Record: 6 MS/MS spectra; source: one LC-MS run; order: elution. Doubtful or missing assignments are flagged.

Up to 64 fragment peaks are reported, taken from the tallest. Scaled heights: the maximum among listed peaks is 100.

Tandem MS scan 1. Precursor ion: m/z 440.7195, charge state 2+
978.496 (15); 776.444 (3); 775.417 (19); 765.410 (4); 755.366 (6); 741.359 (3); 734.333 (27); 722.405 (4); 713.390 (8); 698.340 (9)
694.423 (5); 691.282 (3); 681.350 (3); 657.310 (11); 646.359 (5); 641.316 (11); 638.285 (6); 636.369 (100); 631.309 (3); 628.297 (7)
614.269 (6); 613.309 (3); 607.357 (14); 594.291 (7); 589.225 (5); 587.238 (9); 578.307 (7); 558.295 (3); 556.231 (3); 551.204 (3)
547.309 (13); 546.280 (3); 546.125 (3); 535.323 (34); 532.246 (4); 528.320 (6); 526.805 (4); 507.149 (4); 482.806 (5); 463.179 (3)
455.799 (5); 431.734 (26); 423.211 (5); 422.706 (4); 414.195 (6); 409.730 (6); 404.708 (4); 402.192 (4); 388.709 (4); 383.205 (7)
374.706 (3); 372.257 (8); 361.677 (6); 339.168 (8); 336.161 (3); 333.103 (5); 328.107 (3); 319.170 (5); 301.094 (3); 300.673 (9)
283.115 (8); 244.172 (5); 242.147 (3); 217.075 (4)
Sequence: DETYKPK, fairly confident, 95%
Modifications: none
Chemical formula: C39H61N9O14
Intensity explained: 33%
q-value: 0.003
Peak labels: 636.37 is y5+; 535.32 is y4+; 734.33 is b6+; 372.26 is y3+; 383.21 is y6++; 765.41 is y6+

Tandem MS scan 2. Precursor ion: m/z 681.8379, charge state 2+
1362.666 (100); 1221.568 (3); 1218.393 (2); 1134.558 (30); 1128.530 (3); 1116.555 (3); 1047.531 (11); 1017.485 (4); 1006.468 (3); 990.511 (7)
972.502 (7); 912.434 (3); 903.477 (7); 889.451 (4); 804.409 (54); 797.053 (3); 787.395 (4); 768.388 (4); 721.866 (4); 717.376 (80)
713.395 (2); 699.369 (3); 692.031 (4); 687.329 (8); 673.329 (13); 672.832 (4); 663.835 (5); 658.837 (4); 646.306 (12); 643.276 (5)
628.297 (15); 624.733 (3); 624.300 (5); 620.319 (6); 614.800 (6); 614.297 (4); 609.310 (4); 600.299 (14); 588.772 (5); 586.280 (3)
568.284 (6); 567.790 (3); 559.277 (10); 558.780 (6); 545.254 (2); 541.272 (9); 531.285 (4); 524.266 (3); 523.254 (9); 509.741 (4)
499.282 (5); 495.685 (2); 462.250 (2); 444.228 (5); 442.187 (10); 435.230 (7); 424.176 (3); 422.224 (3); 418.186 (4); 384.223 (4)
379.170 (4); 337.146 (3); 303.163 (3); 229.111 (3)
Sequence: EVSGSVSPGTKSEV, confident, 99%
Modifications: none
Chemical formula: C56H95N15O24
Intensity explained: 74%
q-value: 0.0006
Peak labels: 1362.67 is p+; 717.38 is y7+; 804.41 is y8+; 1134.56 is y12+; 628.30 is b7-H2O+; 600.30 is int(PGTKSE); 673.33 is p-NH3++; 646.31 is b7+; 1047.53 is y11+; 559.28 is b6+; 442.19 is b5-H2O+; 541.27 is b6-H2O+; 903.48 is y9+; 990.51 is y10+; 972.50 is y10-H2O+; 558.78 is b12++; 620.32 is y6+; 614.80 is b13-NH3++; 672.83 is p-H2O++; 384.22 is int(PGTK); 787.40 is y8-NH3+; 614.30 is b13-H2O++; 524.27 is y11++; 699.37 is y7-H2O+; 567.79 is y12++; 1116.56 is b12+; 462.25 is y4+

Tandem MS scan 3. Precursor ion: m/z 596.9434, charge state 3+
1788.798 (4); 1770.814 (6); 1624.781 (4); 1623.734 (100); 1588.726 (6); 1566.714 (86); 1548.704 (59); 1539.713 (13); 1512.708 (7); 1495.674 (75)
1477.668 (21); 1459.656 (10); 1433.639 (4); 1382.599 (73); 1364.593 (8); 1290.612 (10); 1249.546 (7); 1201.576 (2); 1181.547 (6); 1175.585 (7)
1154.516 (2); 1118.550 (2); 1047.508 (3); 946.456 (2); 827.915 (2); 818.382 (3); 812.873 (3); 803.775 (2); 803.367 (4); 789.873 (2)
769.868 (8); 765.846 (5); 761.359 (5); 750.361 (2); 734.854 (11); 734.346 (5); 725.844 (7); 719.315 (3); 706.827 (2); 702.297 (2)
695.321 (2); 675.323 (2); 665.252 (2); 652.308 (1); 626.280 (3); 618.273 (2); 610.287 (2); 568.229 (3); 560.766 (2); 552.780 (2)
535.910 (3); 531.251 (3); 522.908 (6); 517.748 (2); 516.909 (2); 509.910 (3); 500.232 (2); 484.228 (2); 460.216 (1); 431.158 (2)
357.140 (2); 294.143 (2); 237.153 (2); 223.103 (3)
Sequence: unidentified

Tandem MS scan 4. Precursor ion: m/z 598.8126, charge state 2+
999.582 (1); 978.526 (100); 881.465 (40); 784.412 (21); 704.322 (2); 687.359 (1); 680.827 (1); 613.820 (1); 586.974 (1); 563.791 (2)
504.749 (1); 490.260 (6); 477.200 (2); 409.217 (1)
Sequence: AFPPPNFPGPR, fairly confident, 90%
Modifications: none
Chemical formula: C58H81N15O13
Intensity explained: 91%
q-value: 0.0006
Peak labels: 978.53 is y9+; 881.47 is y8+; 784.41 is y7+; 687.36 is y6+; 409.22 is y4-NH3+

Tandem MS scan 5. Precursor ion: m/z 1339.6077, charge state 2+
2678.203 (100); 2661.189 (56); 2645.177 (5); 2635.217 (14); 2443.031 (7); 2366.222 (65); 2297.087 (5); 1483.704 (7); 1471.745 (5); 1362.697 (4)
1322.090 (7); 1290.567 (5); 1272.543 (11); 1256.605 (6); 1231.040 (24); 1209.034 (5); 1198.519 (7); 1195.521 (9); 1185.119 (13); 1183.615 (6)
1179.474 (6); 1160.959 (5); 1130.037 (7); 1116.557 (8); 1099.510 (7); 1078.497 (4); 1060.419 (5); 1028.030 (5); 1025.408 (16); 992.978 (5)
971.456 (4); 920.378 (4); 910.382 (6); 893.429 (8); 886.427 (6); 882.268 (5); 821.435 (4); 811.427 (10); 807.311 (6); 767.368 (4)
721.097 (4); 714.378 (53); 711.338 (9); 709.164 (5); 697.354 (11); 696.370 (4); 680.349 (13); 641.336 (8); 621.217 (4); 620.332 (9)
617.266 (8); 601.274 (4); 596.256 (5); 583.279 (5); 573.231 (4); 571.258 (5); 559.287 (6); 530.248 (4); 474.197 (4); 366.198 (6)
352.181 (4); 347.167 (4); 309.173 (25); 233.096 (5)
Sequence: SLER[Deamidated]NLPSDNQDLGLDGQEDDFTV, leaning, 70%; alternatively SLERN[Deamidated]LPSDNQDLGLDGQEDDFTV, doubtful, 15%
Peak labels, taking the likeliest candidate: 2678.20 is p+; 714.38 is b6+; 1231.04 is y22-NH3++; 1025.41 is y9+; 697.35 is b6-NH3+; 1272.54 is b23-NH3++; 811.43 is b7+; 1195.52 is y11+; 1483.70 is b13+; 1099.51 is b20++; 2443.03 is b22-NH3+; 366.20 is y3+; 910.38 is y8+; 583.28 is b5-H2O+; 1290.57 is y12-H2O+; 596.26 is y5+; 696.37 is b6-H2O+

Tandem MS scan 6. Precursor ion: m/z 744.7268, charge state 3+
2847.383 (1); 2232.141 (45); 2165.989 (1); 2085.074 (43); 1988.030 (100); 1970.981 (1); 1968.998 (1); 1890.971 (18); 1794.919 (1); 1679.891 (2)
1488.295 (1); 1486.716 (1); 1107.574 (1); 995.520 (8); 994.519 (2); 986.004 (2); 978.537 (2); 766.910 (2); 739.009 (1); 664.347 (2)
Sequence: FPPPNFPGPRFPPPNFPGPR, fairly confident, 85%
Modifications: none
Chemical formula: C110H150N28O23
Intensity explained: 91%
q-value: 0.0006
Peak labels: 1988.03 is y18+; 2232.14 is p+; 2085.07 is y19+; 1890.97 is y17+; 994.52 is y18++; 766.91 is y14++; 986.00 is y18-NH3++; 1679.89 is y15+; 1107.57 is b10+

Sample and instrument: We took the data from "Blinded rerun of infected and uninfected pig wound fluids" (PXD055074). The specimen is from Sus scrofa domesticus. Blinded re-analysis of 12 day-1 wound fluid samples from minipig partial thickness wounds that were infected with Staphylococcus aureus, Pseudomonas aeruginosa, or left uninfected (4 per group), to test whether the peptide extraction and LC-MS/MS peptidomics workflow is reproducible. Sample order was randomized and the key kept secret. The sample: material: wound fluid from dressing; time: 24 hours post infection (day 1); extract: endogenous peptides (30 kDa filtrate). The protein sample was treated with trypsin for digestion. Tandem mass spectra were obtained on timsTOF HT.